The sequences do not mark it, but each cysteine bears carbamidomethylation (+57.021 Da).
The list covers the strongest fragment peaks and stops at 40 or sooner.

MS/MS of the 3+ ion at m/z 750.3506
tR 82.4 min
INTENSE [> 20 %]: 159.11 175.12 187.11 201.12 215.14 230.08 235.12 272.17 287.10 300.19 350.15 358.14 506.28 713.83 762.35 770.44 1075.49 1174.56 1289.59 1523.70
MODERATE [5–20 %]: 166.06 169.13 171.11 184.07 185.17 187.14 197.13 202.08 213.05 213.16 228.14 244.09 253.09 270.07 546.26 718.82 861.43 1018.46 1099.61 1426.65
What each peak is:
y1 175.12
y2 272.17
y4 506.28
y11 1289.59
y12 1426.65
y12 2+ 713.83
y13 1523.70
y13 2+ 762.35
b2 230.08
b3 287.10
b4 358.14
b11 1075.49
b12 1174.56
b2-NH3 213.05
b3-NH3 270.07
a2 202.08
int. AV 171.11
int. GAV 228.14
int. PH 235.12
int. DGA 244.09
int. HD 253.09
int. PHD 350.15
Top hit: NDGAVAPTPHDVGSYFDFSPR
Conf.: 99%
Mods: none
Formula: C100H141N27O33
Calculated mass: 2248.0185 Da
Matched intensity: 67%
Backbone bonds with an ion: 11 of 20
Protein match: Glutamine synthetase (glnA_2, A0A2C9CBX8)
Species: Kuenenia stuttgartiensis

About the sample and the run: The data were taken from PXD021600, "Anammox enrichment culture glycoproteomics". Organisms in this study: Candidatus Kuenenia stuttgartensis and Candidatus Brocadia sapporoensis. Conditions of this sample: material: enrichment culture biomass. The proteins were cleaved with trypsin. Instrument: Q Exactive (fragmentation by HCD).